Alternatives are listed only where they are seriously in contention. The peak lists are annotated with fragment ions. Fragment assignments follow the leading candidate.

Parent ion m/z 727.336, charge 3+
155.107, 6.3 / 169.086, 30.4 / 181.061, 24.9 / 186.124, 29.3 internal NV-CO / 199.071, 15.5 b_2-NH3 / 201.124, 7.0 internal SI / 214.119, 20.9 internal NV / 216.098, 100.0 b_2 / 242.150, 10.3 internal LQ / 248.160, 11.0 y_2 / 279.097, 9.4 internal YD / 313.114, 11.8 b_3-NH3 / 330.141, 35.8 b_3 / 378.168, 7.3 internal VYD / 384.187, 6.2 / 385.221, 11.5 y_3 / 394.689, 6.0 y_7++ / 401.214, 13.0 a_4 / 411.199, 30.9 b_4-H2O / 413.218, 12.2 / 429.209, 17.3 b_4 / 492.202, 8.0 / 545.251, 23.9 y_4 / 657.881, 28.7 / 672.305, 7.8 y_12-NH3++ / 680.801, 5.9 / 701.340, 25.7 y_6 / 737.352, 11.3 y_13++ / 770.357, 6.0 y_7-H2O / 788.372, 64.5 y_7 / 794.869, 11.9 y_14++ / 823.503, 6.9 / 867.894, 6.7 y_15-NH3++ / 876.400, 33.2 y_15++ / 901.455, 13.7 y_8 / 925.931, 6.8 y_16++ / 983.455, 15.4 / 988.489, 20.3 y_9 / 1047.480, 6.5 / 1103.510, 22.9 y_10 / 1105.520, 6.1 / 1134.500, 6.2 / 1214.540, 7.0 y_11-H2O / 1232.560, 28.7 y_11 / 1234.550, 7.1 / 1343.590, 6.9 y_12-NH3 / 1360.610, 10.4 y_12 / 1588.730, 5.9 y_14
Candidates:
* SQNVYDLQEDSISGVC[+57.0215]HTK, 99%
Chemical formula: C90H142N26O35S | Bond coverage: 15 of 18 | Precursor neutral mass: 2178.986 Da

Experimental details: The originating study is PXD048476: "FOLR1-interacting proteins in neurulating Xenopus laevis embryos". The specimen is from Xenopus laevis. Cleavage enzyme: trypsin. Which instrument? Q Exactive.